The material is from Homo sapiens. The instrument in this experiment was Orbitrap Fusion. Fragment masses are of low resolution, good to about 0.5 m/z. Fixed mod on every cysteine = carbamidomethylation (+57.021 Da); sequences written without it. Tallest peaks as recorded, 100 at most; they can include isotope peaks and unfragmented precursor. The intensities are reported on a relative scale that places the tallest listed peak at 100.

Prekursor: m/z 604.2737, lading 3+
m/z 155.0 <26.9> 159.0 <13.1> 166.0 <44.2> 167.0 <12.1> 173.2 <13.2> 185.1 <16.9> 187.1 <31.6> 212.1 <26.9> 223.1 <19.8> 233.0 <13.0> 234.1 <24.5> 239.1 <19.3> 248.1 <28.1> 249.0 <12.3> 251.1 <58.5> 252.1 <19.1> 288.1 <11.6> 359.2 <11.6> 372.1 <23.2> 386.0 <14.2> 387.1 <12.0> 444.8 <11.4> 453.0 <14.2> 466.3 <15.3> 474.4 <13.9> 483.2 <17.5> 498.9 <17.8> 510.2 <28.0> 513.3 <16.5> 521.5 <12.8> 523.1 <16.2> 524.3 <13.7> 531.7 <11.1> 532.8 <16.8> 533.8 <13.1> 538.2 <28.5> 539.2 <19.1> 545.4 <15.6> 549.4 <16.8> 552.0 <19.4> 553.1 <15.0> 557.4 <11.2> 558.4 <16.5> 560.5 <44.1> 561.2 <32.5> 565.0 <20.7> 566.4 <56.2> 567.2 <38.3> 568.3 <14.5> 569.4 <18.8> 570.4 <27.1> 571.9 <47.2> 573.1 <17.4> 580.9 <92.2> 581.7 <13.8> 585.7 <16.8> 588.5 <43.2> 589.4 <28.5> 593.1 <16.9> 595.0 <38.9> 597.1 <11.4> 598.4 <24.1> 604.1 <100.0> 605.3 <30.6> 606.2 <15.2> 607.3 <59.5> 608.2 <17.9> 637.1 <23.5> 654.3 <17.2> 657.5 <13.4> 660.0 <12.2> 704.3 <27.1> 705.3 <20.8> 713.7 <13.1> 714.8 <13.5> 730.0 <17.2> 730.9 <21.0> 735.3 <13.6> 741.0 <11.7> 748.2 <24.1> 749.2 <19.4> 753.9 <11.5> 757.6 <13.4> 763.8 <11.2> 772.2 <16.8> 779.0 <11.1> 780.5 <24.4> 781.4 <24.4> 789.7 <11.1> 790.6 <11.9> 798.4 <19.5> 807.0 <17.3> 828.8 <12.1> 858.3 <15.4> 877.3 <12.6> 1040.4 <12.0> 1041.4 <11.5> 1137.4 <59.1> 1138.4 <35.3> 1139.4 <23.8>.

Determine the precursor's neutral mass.
1809.799 Da, from (m/z − 1.00728) × 3.

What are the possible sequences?
1. IHTGEK[Label:13C(6)15N(2)]PYECSECGK[Label:13C(6)15N(2)], probability 0.95

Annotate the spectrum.
155.0	y1
212.1	y2
372.1	y3
748.2	y6
877.3	y7
1040.4	y8
1137.4	y9
569.4	y9(2+)
251.1	b2
538.2	b5
828.8	b14(2+)
223.1	a2
1138.4	y9 isotope

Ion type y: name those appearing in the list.
y1, y2, y3, y6, y7, y8 and y9.

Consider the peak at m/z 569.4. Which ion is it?
Ion y9(2+) is the peak at m/z 569.4: the last 9 residues (PYECSECGK), charge 2+.

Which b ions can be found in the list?
b2, b5 and b14.